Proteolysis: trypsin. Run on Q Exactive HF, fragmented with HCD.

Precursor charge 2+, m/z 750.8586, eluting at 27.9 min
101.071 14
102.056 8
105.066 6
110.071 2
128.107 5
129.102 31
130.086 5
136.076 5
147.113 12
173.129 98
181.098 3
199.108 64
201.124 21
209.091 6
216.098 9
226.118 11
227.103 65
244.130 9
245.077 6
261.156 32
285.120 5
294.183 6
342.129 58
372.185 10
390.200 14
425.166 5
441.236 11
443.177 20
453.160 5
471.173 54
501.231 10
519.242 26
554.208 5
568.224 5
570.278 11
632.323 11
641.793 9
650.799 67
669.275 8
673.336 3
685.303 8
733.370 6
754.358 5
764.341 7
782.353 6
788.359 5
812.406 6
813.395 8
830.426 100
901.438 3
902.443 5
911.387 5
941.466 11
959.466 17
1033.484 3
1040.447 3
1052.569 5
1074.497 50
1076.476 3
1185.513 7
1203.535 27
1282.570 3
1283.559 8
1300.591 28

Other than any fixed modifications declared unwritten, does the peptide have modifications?
No, none to report.

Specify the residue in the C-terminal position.
Lysine (K)

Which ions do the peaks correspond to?
  147.113 y1
  261.156 y2
  390.200 y3
  519.242 y4
  632.323 y5
  733.370 y6
  830.426 y7
  959.466 y8
  1074.497 y9
  1203.535 y10
  1300.591 y11
  650.799 y11²⁺
  201.124 b2
  129.102 y1-H2O
  130.086 y1-NH3
  244.130 y2-NH3
  372.185 y3-H2O
  501.231 y4-H2O
  813.395 y7-NH3
  941.466 y8-H2O
  1282.570 y11-H2O
  1283.559 y11-NH3
  641.793 y11-H2O²⁺
  173.129 a2
  181.098 internal PT-H2O
  199.108 internal PT
  209.091 internal PE-H2O
  227.103 internal PE
  245.077 internal ED
  342.129 internal PED
  441.236 internal EPTI
  443.177 internal DEPT
  471.173 internal PEDE
  568.224 internal PEDEP
  570.278 internal PTIEE
  669.275 internal PEDEPT
  102.056 imm E

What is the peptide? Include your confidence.
TVPEDEPTIEENK
How sure: 99%

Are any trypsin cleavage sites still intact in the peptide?
Zero.